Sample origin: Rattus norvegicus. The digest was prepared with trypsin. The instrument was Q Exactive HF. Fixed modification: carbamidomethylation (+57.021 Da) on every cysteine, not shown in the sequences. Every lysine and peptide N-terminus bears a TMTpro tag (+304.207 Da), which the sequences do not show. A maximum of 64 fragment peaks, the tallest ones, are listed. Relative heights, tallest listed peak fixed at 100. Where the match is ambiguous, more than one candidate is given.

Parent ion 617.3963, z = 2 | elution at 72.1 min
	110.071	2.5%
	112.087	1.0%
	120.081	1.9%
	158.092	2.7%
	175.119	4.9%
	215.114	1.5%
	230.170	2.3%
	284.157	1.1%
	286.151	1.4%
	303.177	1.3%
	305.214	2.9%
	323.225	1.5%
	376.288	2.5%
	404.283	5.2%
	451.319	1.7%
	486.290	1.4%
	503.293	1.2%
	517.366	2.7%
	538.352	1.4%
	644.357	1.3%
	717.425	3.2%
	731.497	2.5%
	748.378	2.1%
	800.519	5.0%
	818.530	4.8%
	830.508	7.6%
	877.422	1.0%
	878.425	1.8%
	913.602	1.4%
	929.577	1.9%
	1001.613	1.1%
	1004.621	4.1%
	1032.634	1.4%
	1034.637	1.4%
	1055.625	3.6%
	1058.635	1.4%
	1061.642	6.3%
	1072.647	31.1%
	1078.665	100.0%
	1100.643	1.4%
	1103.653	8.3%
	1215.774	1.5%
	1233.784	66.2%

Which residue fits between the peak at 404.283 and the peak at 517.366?
Spacing 113.083 -> leucine or isoleucine (L/I), residue mass 113.084.

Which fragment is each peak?
y1 +R = 175.12, y3 +AG = 303.18, y5 +SL = 503.29, y7 +TL = 717.43, y8 +I = 830.51, b1 +V = 404.28, b2 +I = 517.37, b4 +TL = 731.50, b5 +S = 818.53, y1-17 = 158.09, y2-17 = 215.11, y3-17 = 286.15, b5-18 = 800.52, b6-18 = 913.60, a1 = 376.29, prec = 1233.78, imm. R-17 = 112.09, cleaved tag = 305.21

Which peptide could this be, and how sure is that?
{"VITLSLAGR": "99%"}

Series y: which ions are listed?
y1, y3, y5, y7 and y8.

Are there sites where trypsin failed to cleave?
No.

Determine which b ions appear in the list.
b1, b2, b4 and b5.